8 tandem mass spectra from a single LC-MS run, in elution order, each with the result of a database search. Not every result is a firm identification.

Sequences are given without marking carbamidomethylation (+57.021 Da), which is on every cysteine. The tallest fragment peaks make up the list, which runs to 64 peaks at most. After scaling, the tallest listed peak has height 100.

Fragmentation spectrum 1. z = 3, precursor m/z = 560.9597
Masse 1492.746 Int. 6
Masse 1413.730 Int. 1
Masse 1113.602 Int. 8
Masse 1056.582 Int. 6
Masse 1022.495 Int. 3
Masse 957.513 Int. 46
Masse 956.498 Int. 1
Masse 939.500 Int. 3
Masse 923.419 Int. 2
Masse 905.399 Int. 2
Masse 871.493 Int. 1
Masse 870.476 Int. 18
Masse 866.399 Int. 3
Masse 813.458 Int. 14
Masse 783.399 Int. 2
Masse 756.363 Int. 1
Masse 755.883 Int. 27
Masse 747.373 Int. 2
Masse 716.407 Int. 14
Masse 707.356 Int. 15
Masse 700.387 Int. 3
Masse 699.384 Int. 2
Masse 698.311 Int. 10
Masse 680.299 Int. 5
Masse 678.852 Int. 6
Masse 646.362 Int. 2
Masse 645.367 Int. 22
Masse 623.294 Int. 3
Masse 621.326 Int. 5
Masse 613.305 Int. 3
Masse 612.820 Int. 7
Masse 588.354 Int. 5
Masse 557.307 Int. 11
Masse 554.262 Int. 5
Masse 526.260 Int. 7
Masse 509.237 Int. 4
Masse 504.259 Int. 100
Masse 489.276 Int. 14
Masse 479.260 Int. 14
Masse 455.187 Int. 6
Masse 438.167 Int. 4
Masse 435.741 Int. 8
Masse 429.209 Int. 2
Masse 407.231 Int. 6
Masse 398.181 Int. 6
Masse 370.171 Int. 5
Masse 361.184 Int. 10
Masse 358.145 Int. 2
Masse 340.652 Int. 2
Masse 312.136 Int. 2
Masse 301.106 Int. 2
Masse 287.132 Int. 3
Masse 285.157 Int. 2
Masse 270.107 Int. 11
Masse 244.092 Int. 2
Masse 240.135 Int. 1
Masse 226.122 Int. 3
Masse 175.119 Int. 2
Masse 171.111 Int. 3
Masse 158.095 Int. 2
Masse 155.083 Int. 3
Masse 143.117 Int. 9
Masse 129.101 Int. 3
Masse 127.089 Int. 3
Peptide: GIPGDQGVSGPAGVKGER
Estimated probability: 0.99
Assigned peaks:
y1: 175.12
y3: 361.18
y4: 489.28
y5: 588.35
y6: 645.37
y7: 716.41
y8: 813.46
y8++: 407.23
y9: 870.48
y9++: 435.74
y10: 957.51
y10++: 479.26
y11: 1056.58
y12: 1113.60
y12++: 557.31
y13++: 621.33
y14++: 678.85
y15: 1413.73
y15++: 707.36
y16++: 755.88
y16+++: 504.26
b2: 171.11
y1-NH3: 158.10
y2-NH3: 287.13
y7-NH3: 699.38
y10-H2O: 939.50
y13-NH3++: 612.82
y16-H2O: 1492.75
y16-NH3++: 747.37
a2: 143.12
int(PG): 155.08
int(DQ): 244.09
int(PGD): 270.11
int(QGV): 285.16
int(PGDQG): 455.19

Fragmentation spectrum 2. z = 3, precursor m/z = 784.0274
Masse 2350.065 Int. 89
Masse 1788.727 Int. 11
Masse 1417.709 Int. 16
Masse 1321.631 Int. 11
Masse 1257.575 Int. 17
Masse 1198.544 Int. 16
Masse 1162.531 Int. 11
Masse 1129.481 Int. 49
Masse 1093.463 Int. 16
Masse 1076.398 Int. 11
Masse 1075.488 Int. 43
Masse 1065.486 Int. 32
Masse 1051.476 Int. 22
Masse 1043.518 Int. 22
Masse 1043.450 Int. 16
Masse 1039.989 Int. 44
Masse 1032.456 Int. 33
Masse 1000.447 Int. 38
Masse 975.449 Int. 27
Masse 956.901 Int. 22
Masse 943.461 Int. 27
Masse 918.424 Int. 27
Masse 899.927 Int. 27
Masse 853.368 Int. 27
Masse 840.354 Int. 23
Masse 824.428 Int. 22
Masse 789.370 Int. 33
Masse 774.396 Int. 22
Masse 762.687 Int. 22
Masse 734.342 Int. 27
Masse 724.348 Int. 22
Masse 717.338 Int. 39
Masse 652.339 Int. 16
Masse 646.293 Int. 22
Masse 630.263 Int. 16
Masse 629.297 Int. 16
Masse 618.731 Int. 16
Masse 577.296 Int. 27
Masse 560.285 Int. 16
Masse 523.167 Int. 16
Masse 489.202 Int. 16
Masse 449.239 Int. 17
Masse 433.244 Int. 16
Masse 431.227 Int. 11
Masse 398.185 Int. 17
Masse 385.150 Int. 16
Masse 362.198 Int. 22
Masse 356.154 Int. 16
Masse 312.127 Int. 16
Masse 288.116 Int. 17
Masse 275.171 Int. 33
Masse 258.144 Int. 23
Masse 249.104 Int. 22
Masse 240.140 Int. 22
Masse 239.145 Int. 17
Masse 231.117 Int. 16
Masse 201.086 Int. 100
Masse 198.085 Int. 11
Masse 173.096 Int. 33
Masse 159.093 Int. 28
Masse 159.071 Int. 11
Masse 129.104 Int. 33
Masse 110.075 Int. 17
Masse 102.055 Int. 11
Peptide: AEAESWYKQKFEEM[Oxidation]QSSAGK
Estimated probability: 0.98
Assigned peaks:
y3: 275.17
y4: 362.20
y5: 449.24
y6: 577.30
y8: 853.37
y10: 1129.48
y11: 1257.58
y11++: 629.30
y16++: 975.45
y17++: 1039.99
y18++: 1075.49
b2: 201.09
y1-H2O: 129.10
y3-NH3: 258.14
y5-H2O: 431.23
y8-CH4SO: 789.37
y10-CH4SO: 1065.49
y12-CH4SO: 1321.63
y16-CH4SO++: 943.46
b19-H2O++: 1093.46
prec-CH4SO+++: 762.69
prec: 2350.07
Imm-E: 102.06
Imm-W: 159.09

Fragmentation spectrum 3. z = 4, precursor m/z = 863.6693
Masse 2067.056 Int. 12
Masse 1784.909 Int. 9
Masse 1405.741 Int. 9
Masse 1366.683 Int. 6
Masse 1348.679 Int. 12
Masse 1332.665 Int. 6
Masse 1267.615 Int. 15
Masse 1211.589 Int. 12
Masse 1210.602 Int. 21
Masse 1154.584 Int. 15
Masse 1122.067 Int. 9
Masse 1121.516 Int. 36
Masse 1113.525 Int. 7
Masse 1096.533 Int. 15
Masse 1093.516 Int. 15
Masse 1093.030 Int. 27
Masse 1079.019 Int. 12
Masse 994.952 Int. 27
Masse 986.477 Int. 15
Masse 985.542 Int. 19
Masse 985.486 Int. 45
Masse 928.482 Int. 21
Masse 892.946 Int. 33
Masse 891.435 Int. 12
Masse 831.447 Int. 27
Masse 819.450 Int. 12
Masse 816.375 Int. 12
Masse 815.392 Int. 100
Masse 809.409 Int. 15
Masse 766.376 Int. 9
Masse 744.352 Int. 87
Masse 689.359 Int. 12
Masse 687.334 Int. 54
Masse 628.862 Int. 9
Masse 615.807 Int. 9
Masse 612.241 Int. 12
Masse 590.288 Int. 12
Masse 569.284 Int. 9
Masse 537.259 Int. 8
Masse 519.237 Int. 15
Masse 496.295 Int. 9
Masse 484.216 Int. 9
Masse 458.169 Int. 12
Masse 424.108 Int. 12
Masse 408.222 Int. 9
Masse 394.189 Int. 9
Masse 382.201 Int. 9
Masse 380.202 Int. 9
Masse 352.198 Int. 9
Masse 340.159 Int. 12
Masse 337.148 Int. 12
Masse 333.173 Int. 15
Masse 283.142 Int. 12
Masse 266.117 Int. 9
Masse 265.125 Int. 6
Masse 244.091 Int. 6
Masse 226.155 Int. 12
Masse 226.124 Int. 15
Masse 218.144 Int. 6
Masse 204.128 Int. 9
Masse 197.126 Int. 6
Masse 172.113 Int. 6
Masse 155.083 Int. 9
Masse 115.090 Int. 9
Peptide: GNNGDPGPQGTKGDAGPKGEPGPVGPQGLAGPAGEEGK
Estimated probability: 0.90
Assigned peaks:
y3: 333.17
y5: 519.24
y6: 590.29
y7: 687.33
y8: 744.35
y9: 815.39
y10: 928.48
y11: 985.49
y13: 1210.60
y14: 1267.62
y15: 1366.68
y18++: 809.41
b5: 458.17
b7: 612.24
b22++: 994.95
b24++: 1093.03
b25++: 1121.52
y12-NH3: 1096.53
y15-H2O: 1348.68
b18-NH3++: 816.38
int(PG): 155.08
int(PV): 197.13
int(PK): 226.16
int(GDA): 244.09
int(GPQG): 340.16
int(PGPVG): 408.22

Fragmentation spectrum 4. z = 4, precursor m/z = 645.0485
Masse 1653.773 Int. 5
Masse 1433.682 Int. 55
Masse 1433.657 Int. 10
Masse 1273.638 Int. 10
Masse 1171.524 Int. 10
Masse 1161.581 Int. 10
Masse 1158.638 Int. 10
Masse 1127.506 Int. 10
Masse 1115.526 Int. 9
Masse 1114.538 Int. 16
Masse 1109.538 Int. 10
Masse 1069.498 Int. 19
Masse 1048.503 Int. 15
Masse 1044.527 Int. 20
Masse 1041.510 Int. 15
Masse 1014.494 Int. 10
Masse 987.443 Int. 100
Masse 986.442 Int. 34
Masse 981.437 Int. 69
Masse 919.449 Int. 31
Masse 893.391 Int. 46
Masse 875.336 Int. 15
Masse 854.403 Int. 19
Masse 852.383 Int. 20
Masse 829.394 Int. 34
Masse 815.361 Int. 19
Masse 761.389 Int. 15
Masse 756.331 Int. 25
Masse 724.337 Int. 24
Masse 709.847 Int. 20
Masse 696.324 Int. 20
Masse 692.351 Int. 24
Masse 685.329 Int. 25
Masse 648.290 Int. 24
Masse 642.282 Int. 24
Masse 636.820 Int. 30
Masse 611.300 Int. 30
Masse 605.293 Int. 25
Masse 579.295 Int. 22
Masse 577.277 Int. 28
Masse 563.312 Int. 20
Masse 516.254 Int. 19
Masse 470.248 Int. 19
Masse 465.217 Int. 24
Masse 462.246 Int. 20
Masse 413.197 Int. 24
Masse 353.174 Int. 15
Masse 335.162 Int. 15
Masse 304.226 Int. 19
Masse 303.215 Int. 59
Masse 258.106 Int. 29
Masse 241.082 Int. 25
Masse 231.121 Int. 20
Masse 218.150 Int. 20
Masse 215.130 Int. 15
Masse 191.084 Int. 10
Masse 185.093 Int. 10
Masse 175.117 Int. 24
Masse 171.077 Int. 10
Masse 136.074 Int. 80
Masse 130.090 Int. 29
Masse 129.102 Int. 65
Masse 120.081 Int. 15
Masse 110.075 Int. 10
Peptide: MKFTSEQEYPDLSKHNNYM[Oxidation]AK
Estimated probability: 0.90
Assigned peaks:
y2: 218.15
y5: 642.28
y6: 756.33
y7: 893.39
y10++: 611.30
y12: 1433.68
b6: 724.34
b7: 852.38
b8: 981.44
y1-H2O: 129.10
y7-CH4SO: 829.39
y14-H2O++: 854.40
b5-H2O: 577.28
b19-H2O++: 1171.52
Imm-F: 120.08
Imm-Y: 136.07

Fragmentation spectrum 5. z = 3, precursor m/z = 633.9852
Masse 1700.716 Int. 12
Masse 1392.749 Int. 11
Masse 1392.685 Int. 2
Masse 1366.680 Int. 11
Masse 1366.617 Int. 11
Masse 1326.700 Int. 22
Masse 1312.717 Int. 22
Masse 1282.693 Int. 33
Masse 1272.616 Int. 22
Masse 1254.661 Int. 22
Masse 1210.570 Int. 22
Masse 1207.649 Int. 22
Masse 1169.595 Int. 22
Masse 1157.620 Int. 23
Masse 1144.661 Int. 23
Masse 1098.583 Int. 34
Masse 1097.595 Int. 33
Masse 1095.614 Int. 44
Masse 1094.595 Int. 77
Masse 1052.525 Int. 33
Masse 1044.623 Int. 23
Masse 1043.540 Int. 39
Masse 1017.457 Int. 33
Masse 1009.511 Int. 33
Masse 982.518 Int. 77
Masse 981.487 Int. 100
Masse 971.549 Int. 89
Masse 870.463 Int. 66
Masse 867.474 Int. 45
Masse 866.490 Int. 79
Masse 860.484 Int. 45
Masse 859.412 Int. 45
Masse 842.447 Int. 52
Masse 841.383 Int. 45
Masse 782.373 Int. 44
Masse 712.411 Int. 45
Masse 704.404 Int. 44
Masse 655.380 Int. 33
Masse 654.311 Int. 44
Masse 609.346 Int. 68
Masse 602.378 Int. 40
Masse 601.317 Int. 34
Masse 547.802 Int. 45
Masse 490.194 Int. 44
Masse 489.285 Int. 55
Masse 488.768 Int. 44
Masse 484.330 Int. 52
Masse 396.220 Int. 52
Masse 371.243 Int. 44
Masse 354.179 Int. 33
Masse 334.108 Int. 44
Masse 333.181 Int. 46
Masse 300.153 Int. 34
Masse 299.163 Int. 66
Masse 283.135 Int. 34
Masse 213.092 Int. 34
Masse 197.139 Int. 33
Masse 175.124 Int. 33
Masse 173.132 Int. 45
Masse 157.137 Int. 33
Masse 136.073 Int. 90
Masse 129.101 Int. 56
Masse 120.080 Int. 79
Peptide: SGSEFGQLIDTYIKEGR
Estimated probability: 0.90
Assigned peaks:
y1: 175.12
y4: 489.29
y5: 602.38
y7: 866.49
y8: 981.49
y9: 1094.60
y9++: 547.80
y10: 1207.65
y12: 1392.75
b5-H2O: 490.19
b10-NH3: 1017.46
Imm-F: 120.08
Imm-Y: 136.07

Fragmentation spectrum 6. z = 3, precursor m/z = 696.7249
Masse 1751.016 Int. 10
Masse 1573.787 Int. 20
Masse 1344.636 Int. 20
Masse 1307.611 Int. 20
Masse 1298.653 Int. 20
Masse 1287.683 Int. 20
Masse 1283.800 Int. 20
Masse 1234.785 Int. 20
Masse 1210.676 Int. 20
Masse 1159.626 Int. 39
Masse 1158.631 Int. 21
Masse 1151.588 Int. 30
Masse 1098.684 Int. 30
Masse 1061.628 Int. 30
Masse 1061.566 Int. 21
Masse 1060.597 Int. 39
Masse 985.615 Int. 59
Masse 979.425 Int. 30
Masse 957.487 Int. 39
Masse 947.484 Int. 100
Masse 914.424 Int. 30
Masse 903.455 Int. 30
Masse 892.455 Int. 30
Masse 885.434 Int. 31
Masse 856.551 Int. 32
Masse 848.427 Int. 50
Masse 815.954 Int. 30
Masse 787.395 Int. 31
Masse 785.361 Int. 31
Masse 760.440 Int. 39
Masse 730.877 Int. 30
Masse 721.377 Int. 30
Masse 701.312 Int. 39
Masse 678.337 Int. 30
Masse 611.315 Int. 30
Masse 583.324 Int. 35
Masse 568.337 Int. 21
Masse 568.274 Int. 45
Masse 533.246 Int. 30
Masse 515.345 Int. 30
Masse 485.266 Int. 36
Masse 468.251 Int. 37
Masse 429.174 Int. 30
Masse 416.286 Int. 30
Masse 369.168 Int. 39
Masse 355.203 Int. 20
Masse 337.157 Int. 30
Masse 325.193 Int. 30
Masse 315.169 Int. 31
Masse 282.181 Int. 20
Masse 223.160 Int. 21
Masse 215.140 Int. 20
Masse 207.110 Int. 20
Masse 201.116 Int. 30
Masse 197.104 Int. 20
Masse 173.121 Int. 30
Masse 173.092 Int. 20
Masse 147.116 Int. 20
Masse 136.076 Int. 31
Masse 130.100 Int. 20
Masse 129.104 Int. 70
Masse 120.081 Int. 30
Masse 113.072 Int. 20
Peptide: SIEKEMSGKLEDLLVAVVK
Estimated probability: 0.90
Assigned peaks:
y4: 416.29
y5: 515.35
y8: 856.55
y10: 1098.68
y12: 1283.80
y15++: 815.95
b13++: 730.88
b14: 1573.79
y1-H2O: 129.10
b6-NH3: 701.31

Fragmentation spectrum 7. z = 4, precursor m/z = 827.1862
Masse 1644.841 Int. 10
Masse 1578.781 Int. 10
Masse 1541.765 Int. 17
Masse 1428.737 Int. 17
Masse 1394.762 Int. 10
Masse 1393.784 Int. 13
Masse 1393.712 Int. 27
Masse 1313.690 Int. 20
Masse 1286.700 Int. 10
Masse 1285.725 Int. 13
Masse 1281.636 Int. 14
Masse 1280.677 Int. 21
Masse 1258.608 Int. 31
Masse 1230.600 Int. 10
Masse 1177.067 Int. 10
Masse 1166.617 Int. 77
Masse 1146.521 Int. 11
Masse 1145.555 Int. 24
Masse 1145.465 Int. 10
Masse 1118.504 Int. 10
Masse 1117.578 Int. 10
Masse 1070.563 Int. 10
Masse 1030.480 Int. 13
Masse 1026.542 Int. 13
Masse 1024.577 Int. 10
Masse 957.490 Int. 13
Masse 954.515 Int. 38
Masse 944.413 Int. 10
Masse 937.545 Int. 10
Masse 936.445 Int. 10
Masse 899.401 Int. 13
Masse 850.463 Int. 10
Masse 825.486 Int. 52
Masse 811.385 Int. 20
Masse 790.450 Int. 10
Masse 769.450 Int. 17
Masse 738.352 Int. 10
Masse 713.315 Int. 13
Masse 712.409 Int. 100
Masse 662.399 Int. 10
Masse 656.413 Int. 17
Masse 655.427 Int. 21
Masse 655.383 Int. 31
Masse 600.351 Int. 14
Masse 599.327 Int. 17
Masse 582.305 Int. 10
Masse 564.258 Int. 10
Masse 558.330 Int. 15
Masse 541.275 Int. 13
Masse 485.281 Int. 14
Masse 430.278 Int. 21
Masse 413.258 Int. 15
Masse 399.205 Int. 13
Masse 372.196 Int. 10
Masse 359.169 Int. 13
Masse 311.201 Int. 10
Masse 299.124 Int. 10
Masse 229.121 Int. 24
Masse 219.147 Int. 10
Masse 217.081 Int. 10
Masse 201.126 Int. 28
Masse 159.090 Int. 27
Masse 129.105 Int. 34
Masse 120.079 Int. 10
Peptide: VEWTDAERSAIIGLWGKLNPDELGPQALAR
Estimated probability: 0.45
Could also be: VEWTDAERSAIIGLWGKLNPDEIGPQALAR (0.45)
The I/L forms fit the peaks equally well.
Assigned peaks (first sequence):
y4: 430.28
y5: 558.33
y6: 655.38
y7: 712.41
y8: 825.49
y8++: 413.26
y11: 1166.62
y12: 1280.68
y19++: 1024.58
y28+++: 1026.54
b2: 229.12
b11: 1258.61
b13: 1428.74
b14: 1541.77
b19++: 1070.56
b10-H2O++: 564.26
a2: 201.13
int(TD): 217.08
Imm-W: 159.09

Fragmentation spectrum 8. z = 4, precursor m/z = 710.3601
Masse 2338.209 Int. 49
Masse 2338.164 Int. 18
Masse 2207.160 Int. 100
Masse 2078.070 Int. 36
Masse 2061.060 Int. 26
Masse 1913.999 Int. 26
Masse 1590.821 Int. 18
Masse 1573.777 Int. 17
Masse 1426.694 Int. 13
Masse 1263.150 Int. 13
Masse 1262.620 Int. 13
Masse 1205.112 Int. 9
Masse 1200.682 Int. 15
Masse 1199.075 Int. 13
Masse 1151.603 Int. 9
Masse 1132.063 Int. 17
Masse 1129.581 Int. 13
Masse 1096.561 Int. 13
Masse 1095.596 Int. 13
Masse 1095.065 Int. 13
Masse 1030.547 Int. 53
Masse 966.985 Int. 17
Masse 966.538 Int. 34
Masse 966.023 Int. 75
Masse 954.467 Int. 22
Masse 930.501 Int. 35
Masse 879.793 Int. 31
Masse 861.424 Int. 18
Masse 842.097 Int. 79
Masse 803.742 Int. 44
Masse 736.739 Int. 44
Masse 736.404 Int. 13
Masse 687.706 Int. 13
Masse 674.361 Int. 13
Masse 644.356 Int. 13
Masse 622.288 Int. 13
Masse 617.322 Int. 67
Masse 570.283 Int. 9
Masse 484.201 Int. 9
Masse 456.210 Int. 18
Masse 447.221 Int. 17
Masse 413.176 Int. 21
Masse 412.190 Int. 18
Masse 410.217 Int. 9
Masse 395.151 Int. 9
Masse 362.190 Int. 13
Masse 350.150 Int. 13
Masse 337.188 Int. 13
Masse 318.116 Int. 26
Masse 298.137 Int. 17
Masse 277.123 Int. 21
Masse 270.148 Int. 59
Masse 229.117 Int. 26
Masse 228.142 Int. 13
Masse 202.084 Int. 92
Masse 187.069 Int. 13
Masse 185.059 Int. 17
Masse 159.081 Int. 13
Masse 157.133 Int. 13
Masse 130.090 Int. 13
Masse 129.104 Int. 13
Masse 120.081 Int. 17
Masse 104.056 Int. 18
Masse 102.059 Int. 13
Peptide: SNIDAMFEAYIANLRRQLDGLGNEK
Estimated probability: 0.90
Assigned peaks:
y4: 447.22
y6: 617.32
y10: 1129.58
y16++: 930.50
y17++: 966.02
y17+++: 644.36
y18++: 1030.55
y19: 2207.16
y19+++: 736.40
y20: 2338.21
y21++: 1205.11
y21+++: 803.74
y22++: 1262.62
y22+++: 842.10
y23+++: 879.79
b2: 202.08
y1-H2O: 129.10
y17-NH3: 1914.00
y19-H2O++: 1095.07
b2-NH3: 185.06
b3-NH3: 298.14
b4-H2O: 412.19
b5-NH3: 484.20
int(ID): 229.12
Imm-M: 104.06
Imm-F: 120.08

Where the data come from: Taxonomy: Cyprinus carpio. Conditions of this sample: material: skin mucus; treatment: non-exposed control; group: non-exposed control. Protein digestion was performed with trypsin. MS used: TripleTOF 5600.